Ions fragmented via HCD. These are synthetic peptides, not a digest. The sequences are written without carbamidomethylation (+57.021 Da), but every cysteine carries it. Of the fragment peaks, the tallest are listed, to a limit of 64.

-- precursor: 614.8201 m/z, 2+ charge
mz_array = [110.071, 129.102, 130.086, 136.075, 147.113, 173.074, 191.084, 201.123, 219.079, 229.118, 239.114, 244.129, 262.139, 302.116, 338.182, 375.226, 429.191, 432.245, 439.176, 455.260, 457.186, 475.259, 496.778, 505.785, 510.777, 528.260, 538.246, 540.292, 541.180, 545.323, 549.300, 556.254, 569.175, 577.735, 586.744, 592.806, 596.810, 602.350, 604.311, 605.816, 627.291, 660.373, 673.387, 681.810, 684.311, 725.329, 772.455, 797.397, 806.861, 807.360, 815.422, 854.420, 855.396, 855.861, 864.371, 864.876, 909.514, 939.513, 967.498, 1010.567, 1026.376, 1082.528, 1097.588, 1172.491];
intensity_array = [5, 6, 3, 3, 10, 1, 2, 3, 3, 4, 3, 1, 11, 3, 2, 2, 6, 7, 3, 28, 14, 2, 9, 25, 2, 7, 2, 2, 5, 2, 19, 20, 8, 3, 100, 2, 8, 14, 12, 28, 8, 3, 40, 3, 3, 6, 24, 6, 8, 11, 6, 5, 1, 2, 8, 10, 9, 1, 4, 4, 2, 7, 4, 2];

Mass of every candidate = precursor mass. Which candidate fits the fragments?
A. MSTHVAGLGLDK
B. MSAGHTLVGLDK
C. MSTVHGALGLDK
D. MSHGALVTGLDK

A

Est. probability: 99%
Peak assignments:
imm H 110.07
y1-H2O+ 129.10
y1-NH3+ 130.09
y1+ 147.11
a2+ 191.08
int LD-CO 201.12
b2+ 219.08
int LD 229.12
int TH 239.11
y2-H2O+ 244.13
y2+ 262.14
b3-H2O+ 302.12
int THV 338.18
y3+ 375.23
a4+ 429.19
y4+ 432.25
b4-H2O+ 439.18
y9++ 455.26
b4+ 457.19
y10-H2O++ 496.78
y10++ 505.79
a5+ 528.26
b5-H2O+ 538.25
y11-H2O++ 540.29
y11++ 549.30
b5+ 556.25
y6+ 602.35
prec-H2O++ 605.82
b6+ 627.29
y7+ 673.39
b7+ 684.31
y8+ 772.46
b8+ 797.40
b9+ 854.42
y9+ 909.51
a10+ 939.51
b10+ 967.50
y10+ 1010.57
b11+ 1082.53
y11+ 1097.59